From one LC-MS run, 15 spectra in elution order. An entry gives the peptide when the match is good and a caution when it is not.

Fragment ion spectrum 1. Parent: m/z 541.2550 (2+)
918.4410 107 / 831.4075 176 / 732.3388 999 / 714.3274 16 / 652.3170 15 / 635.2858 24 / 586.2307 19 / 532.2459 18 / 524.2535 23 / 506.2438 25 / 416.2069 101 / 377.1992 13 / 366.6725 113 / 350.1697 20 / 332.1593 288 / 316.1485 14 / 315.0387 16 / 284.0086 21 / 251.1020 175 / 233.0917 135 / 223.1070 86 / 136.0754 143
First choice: YSVPEETEK
ID confidence: high
Modified residues: none | Share of listed intensity explained: 96% | Order not fixed by the main ion series: T7-K9
Peak annotations:
mz,ion
136.0754,imm(Y)
223.1070,a2
233.0917,b2-H2O
251.1020,b2
332.1593,b3-H2O
350.1697,b3
366.6725,y6^2+
377.1992,y3
416.2069,y7^2+
506.2438,y4
532.2459,parent-H2O^2+
586.2307,int PEETE
635.2858,y5
714.3274,y6-H2O
732.3388,y6
831.4075,y7
918.4410,y8

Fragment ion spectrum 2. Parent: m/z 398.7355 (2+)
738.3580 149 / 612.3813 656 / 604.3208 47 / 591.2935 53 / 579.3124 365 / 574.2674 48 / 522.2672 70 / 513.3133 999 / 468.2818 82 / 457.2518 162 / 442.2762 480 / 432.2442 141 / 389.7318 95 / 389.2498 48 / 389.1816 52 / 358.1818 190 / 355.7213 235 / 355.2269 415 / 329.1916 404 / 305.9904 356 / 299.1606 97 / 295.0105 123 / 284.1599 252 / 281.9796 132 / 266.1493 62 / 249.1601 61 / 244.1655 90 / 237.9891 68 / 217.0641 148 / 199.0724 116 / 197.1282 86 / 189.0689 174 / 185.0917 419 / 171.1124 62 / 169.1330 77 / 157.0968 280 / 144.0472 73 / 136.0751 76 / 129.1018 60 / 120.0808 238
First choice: SPVALGPR
ID confidence: high
Modified residues: none | Share of listed intensity explained: 51% | Protein's organism: Homo sapiens | Order not fixed by the main ion series: S1-P2, G6-R8
Peak annotations:
mz,ion
157.0968,a2
169.1330,int PV-CO
171.1124,int VA
185.0917,b2
197.1282,int PV
266.1493,b3-H2O
284.1599,b3
329.1916,y3
389.7318,parent-H2O^2+
442.2762,y4
468.2818,b5
513.3133,y5
612.3813,y6

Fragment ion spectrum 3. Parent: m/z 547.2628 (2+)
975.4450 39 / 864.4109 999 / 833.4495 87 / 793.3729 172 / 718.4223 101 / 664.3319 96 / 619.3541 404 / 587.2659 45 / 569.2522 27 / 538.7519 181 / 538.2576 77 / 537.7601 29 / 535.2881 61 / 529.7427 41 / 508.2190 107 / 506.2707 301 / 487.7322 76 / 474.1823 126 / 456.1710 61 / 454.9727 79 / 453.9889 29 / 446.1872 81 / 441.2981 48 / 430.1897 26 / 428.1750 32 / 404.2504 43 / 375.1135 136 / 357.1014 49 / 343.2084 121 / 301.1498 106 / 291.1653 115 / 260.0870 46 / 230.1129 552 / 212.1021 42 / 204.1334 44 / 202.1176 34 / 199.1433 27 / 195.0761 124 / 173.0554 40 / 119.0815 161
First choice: TQAEEMLSGK
ID confidence: high
Modified residues: none | Share of listed intensity explained: 54% | Protein's organism: Homo sapiens | Order not fixed by the main ion series: T1-Q2, G9-K10
Peak annotations:
mz,ion
202.1176,a2
204.1334,y2
212.1021,b2-H2O
230.1129,b2
291.1653,y3
301.1498,b3
404.2504,y4
430.1897,b4
487.7322,y9-H2O^2+
535.2881,y5
538.2576,parent-H2O^2+
538.7519,parent-NH3^2+
664.3319,y6
793.3729,y7
864.4109,y8
975.4450,y9-NH3

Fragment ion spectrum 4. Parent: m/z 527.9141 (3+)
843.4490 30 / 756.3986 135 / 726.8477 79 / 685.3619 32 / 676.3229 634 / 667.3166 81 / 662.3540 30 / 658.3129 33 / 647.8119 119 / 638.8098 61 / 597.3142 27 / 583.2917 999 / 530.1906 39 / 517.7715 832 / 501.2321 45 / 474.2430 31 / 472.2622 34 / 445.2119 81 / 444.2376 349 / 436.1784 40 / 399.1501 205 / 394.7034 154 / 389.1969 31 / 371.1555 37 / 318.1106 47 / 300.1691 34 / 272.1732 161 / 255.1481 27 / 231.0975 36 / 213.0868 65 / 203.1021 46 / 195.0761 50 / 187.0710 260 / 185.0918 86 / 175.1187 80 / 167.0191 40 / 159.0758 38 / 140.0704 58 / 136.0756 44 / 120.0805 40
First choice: ETGEMFVNDRLDR
ID confidence: high
Modified residues: none | Share of listed intensity explained: 79% | Protein's organism: Homo sapiens | Order not fixed by the main ion series: N8-D12
Peak annotations:
mz,ion
120.0805,imm(F)
159.0758,int TG
175.1187,y1
187.0710,int GE
203.1021,a2
213.0868,b2-H2O
231.0975,b2
318.1106,int GEM
394.7034,y6^2+
399.1501,b4-H2O
444.2376,y7^2+
517.7715,y8^2+
530.1906,b5-H2O
583.2917,y9^2+
638.8098,y10-H2O^2+
647.8119,y10^2+
667.3166,y11-H2O^2+
676.3229,y11^2+
726.8477,y12^2+

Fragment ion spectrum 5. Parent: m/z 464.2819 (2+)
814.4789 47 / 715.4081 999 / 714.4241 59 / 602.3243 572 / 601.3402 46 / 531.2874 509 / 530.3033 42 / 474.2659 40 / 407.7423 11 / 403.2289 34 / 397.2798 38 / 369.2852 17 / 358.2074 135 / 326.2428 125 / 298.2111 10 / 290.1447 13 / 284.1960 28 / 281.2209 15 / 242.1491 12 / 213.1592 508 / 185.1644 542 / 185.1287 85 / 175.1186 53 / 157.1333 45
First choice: LVIAGALN[Deamidated]R
ID confidence: high
Modified residues: deamidation on N8 | Share of listed intensity explained: 96% | Protein's organism: Homo sapiens | Order not fixed by the main ion series: none
Peak annotations:
mz,ion
157.1333,int IA-CO
175.1186,y1
185.1287,int IA
185.1644,a2
213.1592,b2
242.1491,int IAG
284.1960,int VIA
290.1447,y2
326.2428,b3
358.2074,y7^2+
369.2852,a4
397.2798,b4
403.2289,y3
407.7423,y8^2+
474.2659,y4
531.2874,y5
602.3243,y6
715.4081,y7
814.4789,y8

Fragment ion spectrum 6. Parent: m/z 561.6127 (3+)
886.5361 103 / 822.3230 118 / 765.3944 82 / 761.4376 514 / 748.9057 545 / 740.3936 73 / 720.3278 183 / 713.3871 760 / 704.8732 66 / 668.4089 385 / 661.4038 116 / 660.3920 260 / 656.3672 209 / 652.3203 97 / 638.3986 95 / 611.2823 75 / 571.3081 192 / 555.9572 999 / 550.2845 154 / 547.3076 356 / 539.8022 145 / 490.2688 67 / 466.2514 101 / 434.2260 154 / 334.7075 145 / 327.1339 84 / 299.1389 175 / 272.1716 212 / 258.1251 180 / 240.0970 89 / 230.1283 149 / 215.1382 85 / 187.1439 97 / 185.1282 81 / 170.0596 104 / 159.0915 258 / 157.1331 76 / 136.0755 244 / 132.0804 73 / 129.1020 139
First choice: EQTADYNVTIIATDK picked at isotope +1
ID confidence: fairly high
Modified residues: none | Share of listed intensity explained: 23% | Protein's organism: Homo sapiens | Order not fixed by the main ion series: E1-N7, A12-K15
Peak annotations:
mz,ion
129.1020,y1-H2O
136.0755,imm(Y)
240.0970,b2-H2O
434.2260,y4
547.3076,y5
660.3920,y6
761.4376,y7
822.3230,b7

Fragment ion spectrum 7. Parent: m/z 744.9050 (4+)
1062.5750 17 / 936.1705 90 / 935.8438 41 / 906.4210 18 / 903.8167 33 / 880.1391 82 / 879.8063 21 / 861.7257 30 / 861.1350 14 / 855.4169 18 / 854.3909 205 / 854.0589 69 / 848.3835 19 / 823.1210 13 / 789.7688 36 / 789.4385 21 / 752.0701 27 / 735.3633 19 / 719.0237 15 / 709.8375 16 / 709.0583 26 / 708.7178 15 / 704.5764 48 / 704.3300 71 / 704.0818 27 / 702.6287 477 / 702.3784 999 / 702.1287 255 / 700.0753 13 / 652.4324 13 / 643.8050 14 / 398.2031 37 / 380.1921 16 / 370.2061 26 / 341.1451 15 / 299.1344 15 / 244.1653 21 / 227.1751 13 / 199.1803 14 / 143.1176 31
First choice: GLPAGDVLEPVQKPHEGPGEMGKPVVIPK picked at isotope +1
ID confidence: low
Peak annotations:
mz,ion
143.1176,a2
244.1653,y2
652.4324,y6
702.1287,y27^4+
702.3784,y27^4+ M+1
702.6287,y27^4+ M+2
708.7178,y20^3+
709.0583,y20^3+ M+1
789.4385,y22^3+
789.7688,y22^3+ M+1
879.8063,y25^3+
880.1391,y25^3+ M+1
935.8438,y27^3+
936.1705,y27^3+ M+1
1062.5750,y20^2+

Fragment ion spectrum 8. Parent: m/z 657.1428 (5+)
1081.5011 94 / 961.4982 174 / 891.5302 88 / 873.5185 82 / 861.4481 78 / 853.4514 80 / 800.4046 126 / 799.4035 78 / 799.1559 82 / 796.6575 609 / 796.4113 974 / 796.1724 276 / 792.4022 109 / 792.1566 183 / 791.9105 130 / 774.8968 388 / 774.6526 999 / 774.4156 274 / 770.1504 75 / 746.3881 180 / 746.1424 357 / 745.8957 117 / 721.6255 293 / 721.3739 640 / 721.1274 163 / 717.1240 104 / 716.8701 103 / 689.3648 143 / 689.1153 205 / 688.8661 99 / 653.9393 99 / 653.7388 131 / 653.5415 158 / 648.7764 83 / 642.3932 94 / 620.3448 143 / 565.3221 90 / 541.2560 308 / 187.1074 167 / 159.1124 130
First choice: VSNVEGILAHSERPLSAPASHLNEAGSLPAEK picked at isotope +1
ID confidence: low
Peak annotations:
mz,ion
159.1124,a2
187.1074,b2
653.5415,parent-NH3^5+
653.7388,parent-NH3^5+ M+1
653.9393,parent-NH3^5+ M+2
796.4113,y16^2+
861.4481,y25^3+

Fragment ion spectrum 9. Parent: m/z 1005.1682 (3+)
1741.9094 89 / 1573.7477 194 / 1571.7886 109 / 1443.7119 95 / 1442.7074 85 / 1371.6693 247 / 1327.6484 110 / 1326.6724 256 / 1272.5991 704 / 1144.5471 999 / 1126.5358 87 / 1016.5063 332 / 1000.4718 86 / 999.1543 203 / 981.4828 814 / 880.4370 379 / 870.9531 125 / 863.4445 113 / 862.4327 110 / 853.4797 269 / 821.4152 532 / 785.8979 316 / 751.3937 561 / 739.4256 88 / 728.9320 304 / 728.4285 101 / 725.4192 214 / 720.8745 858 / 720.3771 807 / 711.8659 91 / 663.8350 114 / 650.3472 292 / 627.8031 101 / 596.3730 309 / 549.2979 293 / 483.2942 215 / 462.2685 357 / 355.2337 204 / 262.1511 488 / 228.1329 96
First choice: ILQGALEQGSNSQLMAVQYTETTSSISR picked at isotope +1
ID confidence: fairly high
Modified residues: none | Share of listed intensity explained: 64% | Protein's organism: Homo sapiens | Order not fixed by the main ion series: I1-Q3, G4-A5, G9-Q13, S25-I26, S27-R28
Peak annotations:
mz,ion
228.1329,int VQ
262.1511,y2
355.2337,b3
462.2685,y4
483.2942,b5
549.2979,y5
596.3730,b6
627.8031,y11-H2O^2+
650.3472,y6
725.4192,b7
751.3937,y7
853.4797,b8
862.4327,y8-H2O
880.4370,y8
981.4828,y9
999.1543,parent-NH3^3+
1126.5358,y10-H2O
1144.5471,y10
1272.5991,y11
1326.6724,b13
1371.6693,y12
1442.7074,y13
1443.7119,y13 M+1
1573.7477,y14

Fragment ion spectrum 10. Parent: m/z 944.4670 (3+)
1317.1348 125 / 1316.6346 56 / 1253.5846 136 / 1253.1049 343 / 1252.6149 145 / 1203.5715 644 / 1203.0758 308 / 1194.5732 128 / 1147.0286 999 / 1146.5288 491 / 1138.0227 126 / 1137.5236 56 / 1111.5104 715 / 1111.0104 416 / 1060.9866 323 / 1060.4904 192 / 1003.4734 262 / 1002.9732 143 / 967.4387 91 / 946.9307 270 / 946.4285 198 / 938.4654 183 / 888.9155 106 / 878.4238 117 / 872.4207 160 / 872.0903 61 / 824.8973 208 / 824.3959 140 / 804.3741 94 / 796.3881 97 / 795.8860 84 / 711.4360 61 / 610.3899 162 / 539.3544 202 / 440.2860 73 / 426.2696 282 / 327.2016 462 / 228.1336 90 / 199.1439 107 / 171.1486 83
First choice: VVQVLATDLDEGPN[Deamidated]GEIIYSFGSHNR
ID confidence: fairly high
Modified residues: deamidation on N14 | Share of listed intensity explained: 70% | Protein's organism: Homo sapiens | Order not fixed by the main ion series: D10-E11, P13-I18, S20-R26
Peak annotations:
mz,ion
171.1486,a2
199.1439,b2
228.1336,int VQ
327.2016,b3
426.2696,b4
440.2860,int VQVL
539.3544,b5
610.3899,b6
711.4360,b7
796.3881,y14^2+
804.3741,y7
824.8973,y15^2+
878.4238,y24^3+
938.4654,parent-H2O^3+
946.9307,y17^2+
967.4387,y8
1003.4734,y18^2+
1060.9866,y19^2+
1111.5104,y20^2+
1138.0227,y21-H2O^2+
1147.0286,y21^2+
1194.5732,y22-H2O^2+
1203.5715,y22^2+
1253.1049,y23^2+
1317.1348,y24^2+

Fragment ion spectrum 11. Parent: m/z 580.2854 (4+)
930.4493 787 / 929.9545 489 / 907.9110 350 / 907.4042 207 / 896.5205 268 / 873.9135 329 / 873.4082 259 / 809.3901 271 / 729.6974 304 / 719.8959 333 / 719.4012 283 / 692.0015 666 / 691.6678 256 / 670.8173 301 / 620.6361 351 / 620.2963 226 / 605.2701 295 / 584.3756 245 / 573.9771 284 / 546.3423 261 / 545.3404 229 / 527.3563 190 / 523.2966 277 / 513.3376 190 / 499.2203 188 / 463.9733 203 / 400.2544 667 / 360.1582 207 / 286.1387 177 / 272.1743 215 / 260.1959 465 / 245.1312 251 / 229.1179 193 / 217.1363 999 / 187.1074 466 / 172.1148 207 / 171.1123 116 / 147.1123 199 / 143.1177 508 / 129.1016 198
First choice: MLDVLEYIHENEYVHGDIK picked at isotope +1
ID confidence: fairly high
Modified residues: none | Share of listed intensity explained: 48% | Protein's organism: Homo sapiens | Order not fixed by the main ion series: M1-L2, E6-I8, H9-D17
Peak annotations:
mz,ion
129.1016,y1-H2O
147.1123,y1
217.1363,a2
245.1312,b2
260.1959,y2
286.1387,int GDI
360.1582,b3
620.2963,y15^3+
620.6361,y15^3+ M+1
670.8173,y11^2+
691.6678,y17^3+
692.0015,y17^3+ M+1
873.4082,y14^2+
873.9135,y14^2+ M+1
929.9545,y15^2+
930.4493,y15^2+ M+1

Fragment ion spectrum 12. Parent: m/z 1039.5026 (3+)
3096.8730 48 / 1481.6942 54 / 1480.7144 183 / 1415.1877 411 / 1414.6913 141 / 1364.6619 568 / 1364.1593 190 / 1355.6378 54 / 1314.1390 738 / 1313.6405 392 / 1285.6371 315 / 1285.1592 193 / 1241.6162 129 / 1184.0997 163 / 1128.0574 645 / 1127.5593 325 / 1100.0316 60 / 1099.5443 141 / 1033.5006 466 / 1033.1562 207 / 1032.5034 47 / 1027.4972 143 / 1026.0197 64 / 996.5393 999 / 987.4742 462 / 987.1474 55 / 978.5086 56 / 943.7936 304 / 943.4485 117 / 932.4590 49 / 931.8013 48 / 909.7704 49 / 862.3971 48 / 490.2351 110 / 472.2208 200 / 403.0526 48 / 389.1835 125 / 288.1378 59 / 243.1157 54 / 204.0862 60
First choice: GVMTTGSDIGFSVIQAHDVQNPLHFGEMK picked at isotope +1
ID confidence: medium
Also possible: GVMTTGSDIGFSVIQ[Deamidated]AHDVQNPLHFGEMK (very low)
Protein's organism: Homo sapiens
Peak annotations for the first candidate:
mz,ion
288.1378,b3
389.1835,b4
472.2208,b5-H2O
490.2351,b5
862.3971,b9
932.4590,y16^2+
987.1474,y27^3+
987.4742,y27^3+ M+1
1033.1562,parent-H2O^3+
1033.5006,parent-NH3^3+
1127.5593,y20^2+
1128.0574,b22^2+
1184.0997,y21^2+
1241.6162,y22^2+
1313.6405,y24^2+
1314.1390,y24^2+ M+1
1355.6378,y25-NH3^2+
1364.1593,y25^2+
1364.6619,y25^2+ M+1
1414.6913,y12

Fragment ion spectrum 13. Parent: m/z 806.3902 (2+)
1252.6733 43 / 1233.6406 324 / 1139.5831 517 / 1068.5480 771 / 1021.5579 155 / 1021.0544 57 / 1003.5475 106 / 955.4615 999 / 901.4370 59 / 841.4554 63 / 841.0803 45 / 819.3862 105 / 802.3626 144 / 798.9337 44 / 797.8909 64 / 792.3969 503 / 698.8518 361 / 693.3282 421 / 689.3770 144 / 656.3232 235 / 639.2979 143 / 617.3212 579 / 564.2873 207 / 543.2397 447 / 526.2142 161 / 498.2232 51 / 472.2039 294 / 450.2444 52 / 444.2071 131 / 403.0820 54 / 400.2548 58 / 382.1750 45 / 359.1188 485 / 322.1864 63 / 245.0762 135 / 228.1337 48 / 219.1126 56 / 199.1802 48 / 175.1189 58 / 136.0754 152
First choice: DENLALYVENQFR picked at isotope +1
ID confidence: fairly high
Modified residues: none | Share of listed intensity explained: 73% | Protein's organism: Homo sapiens | Order not fixed by the main ion series: D1-E2
Peak annotations:
mz,ion
136.0754,imm(Y)
175.1189,y1
228.1337,int NL
245.0762,b2
322.1864,y2
359.1188,b3
444.2071,a4
450.2444,y3
472.2039,b4
526.2142,b5-NH3
543.2397,b5
564.2873,y4
639.2979,b6-NH3
656.3232,b6
693.3282,y5
792.3969,y6
802.3626,b7-NH3
819.3862,b7
955.4615,y7
1068.5480,y8
1139.5831,y9
1252.6733,y10

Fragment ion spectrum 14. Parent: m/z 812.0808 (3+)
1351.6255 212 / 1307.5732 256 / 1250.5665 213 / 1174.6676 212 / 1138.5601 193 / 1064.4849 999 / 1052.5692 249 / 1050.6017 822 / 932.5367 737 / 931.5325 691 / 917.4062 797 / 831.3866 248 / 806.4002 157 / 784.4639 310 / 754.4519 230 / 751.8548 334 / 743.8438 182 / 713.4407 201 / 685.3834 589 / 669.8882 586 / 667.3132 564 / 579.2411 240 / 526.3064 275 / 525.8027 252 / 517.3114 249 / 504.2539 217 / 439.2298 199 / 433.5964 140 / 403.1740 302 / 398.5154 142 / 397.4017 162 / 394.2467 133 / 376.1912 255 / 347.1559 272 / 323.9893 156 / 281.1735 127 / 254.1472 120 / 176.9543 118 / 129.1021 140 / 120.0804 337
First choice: KQFLPVAFPVGNAFSYYQSNR picked at isotope +1
ID confidence: fairly high
Modified residues: none | Share of listed intensity explained: 52% | Protein's organism: Homo sapiens | Order not fixed by the main ion series: K1-L4, P5-V6, P9-A13, S15-Y16, S19-R21
Peak annotations:
mz,ion
120.0804,b2-H2O^2+
254.1472,int PVG
376.1912,y3
439.2298,int PVGNA
504.2539,y4
517.3114,b4
667.3132,y5
685.3834,b13^2+
713.4407,b6
751.8548,y13^2+
784.4639,b7
917.4062,y7
931.5325,b8
932.5367,b8 M+1
1064.4849,y8

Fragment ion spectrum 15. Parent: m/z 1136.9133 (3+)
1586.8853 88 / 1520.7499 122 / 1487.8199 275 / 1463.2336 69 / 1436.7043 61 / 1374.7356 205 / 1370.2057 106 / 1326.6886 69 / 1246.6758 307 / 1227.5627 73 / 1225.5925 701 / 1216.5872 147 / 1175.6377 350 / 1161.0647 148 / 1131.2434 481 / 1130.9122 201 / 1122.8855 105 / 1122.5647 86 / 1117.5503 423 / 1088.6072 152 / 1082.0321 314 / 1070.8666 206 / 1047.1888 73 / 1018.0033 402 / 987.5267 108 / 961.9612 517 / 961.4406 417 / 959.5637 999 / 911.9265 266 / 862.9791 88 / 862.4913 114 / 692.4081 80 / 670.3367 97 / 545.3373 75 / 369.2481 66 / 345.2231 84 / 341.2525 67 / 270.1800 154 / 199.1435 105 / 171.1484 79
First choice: VVAVDADSGHNAWLSYHVLQASEPGLFSLGLR
ID confidence: high
Modified residues: none | Share of listed intensity explained: 83% | Order not fixed by the main ion series: A6-D7, G9-L14, S15-H17, P24-L26, S28-L29, G30-R32
Peak annotations:
mz,ion
171.1484,a2
199.1435,b2
270.1800,b3
341.2525,a4
345.2231,y3
369.2481,b4
545.3373,y5
670.3367,b7
692.4081,y6
911.9265,b17^2+
959.5637,y9
987.5267,y18^2+
1018.0033,b19^2+
1047.1888,y29^3+
1070.8666,y30^3+
1082.0321,b20^2+
1088.6072,y10
1117.5503,b21^2+
1130.9122,parent-H2O^3+
1131.2434,parent-NH3^3+
1161.0647,b22^2+
1175.6377,y11
1216.5872,b23-H2O^2+
1225.5925,b23^2+
1246.6758,y12
1326.6886,y24^2+
1370.2057,y25^2+
1374.7356,y13
1463.2336,y27^2+
1487.8199,y14
1520.7499,y28^2+
1586.8853,y15

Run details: The sample was sourced from Homo sapiens. The enzyme used for digestion was trypsin. Ions fragmented via HCD.